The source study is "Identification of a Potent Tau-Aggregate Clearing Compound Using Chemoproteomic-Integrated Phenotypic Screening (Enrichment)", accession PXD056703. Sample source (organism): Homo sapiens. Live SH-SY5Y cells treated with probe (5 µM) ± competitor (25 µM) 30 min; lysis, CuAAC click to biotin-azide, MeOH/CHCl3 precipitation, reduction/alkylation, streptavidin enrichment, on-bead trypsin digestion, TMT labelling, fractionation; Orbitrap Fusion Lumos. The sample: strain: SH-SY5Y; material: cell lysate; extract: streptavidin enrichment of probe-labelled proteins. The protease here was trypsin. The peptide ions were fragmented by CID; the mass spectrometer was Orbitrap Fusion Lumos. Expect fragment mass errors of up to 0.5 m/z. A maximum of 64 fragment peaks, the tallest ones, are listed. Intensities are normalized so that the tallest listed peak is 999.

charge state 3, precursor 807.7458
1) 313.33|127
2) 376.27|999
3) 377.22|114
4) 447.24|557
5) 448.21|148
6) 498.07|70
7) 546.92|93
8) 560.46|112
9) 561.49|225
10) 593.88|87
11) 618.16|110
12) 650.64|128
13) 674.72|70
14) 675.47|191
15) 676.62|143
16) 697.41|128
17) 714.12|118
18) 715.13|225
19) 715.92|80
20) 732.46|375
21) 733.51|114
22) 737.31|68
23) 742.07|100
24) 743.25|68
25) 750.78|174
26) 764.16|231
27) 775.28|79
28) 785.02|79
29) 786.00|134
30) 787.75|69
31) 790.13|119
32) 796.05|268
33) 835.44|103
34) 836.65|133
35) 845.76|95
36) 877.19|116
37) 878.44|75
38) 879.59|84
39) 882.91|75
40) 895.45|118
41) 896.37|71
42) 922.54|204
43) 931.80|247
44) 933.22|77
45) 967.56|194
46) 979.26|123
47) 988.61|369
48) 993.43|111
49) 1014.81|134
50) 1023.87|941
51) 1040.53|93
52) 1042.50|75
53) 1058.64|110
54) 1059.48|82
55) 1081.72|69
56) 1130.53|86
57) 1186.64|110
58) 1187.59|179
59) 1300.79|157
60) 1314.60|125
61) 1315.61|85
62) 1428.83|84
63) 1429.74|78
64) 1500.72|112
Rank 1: QIFETIYYGALEASC(cam)DLAK(tmt)
How sure: 0.99
Elemental formula: C107[13C]4H170N23[15N]O34S; Mass error: +0.8 ppm; Matched intensity: 59%; Bonds covered: 12 of 18; Taxon: Homo sapiens; Precursor neutral mass: 2420.216 Da
Peak annotations: 376.27 y1, 1023.87 b18++, 447.24 y2, 732.46 b6, 931.80 b16++, 764.16 y12++, 715.13 b12++, 922.54 y6, 675.47 y4, 448.21 y2 13C, 836.65 y13-H2O++, 650.64 b11++, 895.45 b7, 733.51 b6 13C, 377.22 y1 13C, 560.46 y3, 993.43 y7, 1058.64 b8, 1186.64 b10, 835.44 y5, 845.76 y13++, 1040.53 b8-H2O, 593.88 b10++, 1428.83 b12, 1059.48 b8 13C, 785.02 b14-H2O++, 1429.74 b12 13C, 878.44 b7-NH3, 896.37 b7 13C, 1081.72 y17-H2O++